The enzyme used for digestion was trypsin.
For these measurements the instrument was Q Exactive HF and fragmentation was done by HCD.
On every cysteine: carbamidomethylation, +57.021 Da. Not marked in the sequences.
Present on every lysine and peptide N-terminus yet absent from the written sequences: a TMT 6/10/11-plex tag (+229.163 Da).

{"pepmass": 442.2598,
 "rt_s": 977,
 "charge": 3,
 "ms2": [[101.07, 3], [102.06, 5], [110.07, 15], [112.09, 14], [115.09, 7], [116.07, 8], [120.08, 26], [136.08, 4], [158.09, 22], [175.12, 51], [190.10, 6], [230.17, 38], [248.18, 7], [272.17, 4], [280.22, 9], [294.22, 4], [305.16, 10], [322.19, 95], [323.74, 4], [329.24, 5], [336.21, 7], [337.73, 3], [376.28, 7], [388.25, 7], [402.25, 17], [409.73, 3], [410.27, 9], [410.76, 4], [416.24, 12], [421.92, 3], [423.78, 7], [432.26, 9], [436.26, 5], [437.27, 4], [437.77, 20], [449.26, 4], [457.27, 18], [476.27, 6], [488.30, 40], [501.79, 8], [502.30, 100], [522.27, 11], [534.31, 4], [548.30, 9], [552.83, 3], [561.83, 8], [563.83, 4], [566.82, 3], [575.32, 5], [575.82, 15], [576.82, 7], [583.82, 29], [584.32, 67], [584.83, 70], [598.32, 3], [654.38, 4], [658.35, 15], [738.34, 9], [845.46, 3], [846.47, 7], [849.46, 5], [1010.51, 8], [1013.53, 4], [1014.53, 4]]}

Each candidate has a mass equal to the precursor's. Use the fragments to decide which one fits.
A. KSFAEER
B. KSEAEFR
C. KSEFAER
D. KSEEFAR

The answer is B. Matched fragment ions of the b and y series: 5 for A, 9 for B, 7 for C and 7 for D.

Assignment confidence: confident, 99%
Interpreted peaks:
ion	m/z
immonium E	102.06
immonium R-NH3	112.09
immonium F	120.08
y1-NH3	158.09
y1	175.12
cleaved tag	230.17
b1++	294.22
y2-NH3	305.16
y2	322.19
b2++	337.73
b3++	402.25
precursor-H2O+++	436.26
b4++	437.77
b5++	502.30
y4	522.27
b6-H2O++	566.82
y6	738.34